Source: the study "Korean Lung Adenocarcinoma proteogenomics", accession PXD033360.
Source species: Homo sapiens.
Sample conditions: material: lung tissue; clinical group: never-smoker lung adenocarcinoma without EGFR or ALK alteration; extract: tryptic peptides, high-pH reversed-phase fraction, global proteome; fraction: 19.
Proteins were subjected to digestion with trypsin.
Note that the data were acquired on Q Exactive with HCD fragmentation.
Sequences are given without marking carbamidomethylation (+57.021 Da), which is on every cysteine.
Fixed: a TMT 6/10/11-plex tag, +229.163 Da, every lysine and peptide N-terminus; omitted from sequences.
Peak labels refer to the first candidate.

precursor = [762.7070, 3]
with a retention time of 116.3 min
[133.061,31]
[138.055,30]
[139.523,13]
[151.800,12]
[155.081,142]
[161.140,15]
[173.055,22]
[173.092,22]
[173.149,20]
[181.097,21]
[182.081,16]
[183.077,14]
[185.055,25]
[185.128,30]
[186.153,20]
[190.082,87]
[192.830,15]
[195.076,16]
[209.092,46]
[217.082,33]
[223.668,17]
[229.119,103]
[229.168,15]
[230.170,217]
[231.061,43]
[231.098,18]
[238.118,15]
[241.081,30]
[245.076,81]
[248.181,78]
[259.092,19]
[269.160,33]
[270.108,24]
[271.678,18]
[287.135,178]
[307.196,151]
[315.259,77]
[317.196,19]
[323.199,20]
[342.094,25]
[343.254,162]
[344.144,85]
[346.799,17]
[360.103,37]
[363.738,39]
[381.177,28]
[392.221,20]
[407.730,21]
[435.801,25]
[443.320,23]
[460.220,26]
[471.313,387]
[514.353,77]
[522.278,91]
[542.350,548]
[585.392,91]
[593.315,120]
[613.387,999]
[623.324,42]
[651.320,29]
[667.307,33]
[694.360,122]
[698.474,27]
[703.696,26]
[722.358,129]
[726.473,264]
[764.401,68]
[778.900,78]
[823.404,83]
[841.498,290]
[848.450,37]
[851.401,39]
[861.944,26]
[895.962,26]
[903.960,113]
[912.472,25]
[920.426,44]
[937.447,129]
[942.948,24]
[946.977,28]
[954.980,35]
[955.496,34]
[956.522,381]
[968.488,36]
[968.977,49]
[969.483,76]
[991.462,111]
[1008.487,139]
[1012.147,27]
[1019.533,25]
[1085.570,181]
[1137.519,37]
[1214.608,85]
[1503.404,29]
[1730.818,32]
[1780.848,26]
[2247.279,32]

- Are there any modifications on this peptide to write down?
  Yes. The peptide carries the following: oxidation on M16.

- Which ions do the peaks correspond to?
  613.39 [b4], 542.35 [b3], 471.31 [b2], 956.52 [b7], 841.50 [b6], 726.47 [b5], 230.17 [tag ion], 1085.57 [b8], 287.14 [y3], 343.25 [b1], 155.08 [int PG], 1008.49 [y11-CH4SO], 937.45 [y10-CH4SO], 229.12 [int LD], 585.39 [a4], 190.08 [y2], 1214.61 [b9], 344.14 [int LDD], 823.40 [y8-CH4SO], 245.08 [int DE], 315.26 [a1], 514.35 [a3], 231.06 [int DD], 360.10 [int DDE], 667.31 [y7-CH4SO], 217.08 [int DE-CO], 133.06 [y1], 241.08 [int EE-H2O], 185.13 [int AL], 698.47 [a5], 342.09 [int DDE-H2O], 270.11 [y3-NH3], 443.32 [a2], 173.06 [y2-NH3], 259.09 [int EE], 231.10 [int EE-CO]

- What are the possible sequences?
  LQAALDDEEAGGRPAM[Oxidation]EPGN (probable, 85%) or LQAALDDEEAGGRP[Oxidation]AMEPGN (outside chance, 5%)
The peaks do not settle the modification site.